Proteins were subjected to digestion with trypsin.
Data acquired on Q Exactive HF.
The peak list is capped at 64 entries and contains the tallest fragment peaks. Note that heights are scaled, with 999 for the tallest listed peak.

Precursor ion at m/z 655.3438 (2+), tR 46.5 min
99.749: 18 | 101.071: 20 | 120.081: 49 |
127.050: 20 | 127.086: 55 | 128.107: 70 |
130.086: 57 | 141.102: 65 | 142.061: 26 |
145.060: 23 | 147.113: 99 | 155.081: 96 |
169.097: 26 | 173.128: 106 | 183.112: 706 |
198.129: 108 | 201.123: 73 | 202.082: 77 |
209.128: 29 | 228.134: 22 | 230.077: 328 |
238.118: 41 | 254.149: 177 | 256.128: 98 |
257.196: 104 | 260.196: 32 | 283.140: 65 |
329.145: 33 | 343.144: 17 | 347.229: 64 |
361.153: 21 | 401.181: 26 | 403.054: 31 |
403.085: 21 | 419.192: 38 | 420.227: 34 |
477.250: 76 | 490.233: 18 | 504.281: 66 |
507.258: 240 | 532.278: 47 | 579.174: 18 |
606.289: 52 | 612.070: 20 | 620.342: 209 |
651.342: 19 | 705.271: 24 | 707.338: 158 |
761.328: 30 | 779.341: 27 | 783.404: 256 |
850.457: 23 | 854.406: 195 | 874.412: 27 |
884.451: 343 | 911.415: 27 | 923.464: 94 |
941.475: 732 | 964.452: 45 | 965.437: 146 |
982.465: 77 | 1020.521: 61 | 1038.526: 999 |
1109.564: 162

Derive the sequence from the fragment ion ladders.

The uncharged mass of the precursor at m/z 655.3438 (2+) is 1308.673 Da.

y-ion series, C-terminus onward, starting at 19.018 (water plus a proton):
y1 147.113: +128.095 = K
y2 260.196: +113.083 = L/I
y3 347.229: +87.033 = S
y4 507.258: +160.029 = C(+57.02)
y5 620.342: +113.084 = L/I
y6 783.404: +163.062 = Y
y7 884.451: +101.047 = T
y8 941.475: +57.024 = G
y9 1038.526: +97.051 = P
y10 1109.564: +71.038 = A
From the last y ion up to MH+: 200.12 = a mass that would fit L/I + S, or T + V

That gives [gap 200.12]APGTYLC[Carbamidomethyl]SLK; these steps do not settle the rest. L = Leu or Ile.

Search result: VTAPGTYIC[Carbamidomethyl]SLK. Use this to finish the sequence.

The gap of 200.12 is VT, calculated 200.116.
Its calculated mass is 1308.675 Da, and the precursor gives 1308.673.

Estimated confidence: 0.99
Assignments: 147.113 [y1] | 260.196 [y2] | 347.229 [y3] | 507.258 [y4] | 620.342 [y5] | 783.404 [y6] | 884.451 [y7] | 941.475 [y8] | 1038.526 [y9] | 1109.564 [y10] | 201.123 [b2] | 130.086 [y1-NH3] | 490.233 [y4-NH3] | 923.464 [y8-H2O] | 1020.521 [y9-H2O] | 183.112 [b2-H2O] | 254.149 [b3-H2O] | 173.128 [a2] | 127.086 [int PG-CO] | 141.102 [int AP-CO] | 155.081 [int PG] | 169.097 [int AP] | 238.118 [int PGT-H2O] | 256.128 [int PGT] | 343.144 [int IC[Carbamidomethyl]S-H2O] | 361.153 [int IC[Carbamidomethyl]S] | 419.192 [int PGTY] | 532.278 [int PGTYI]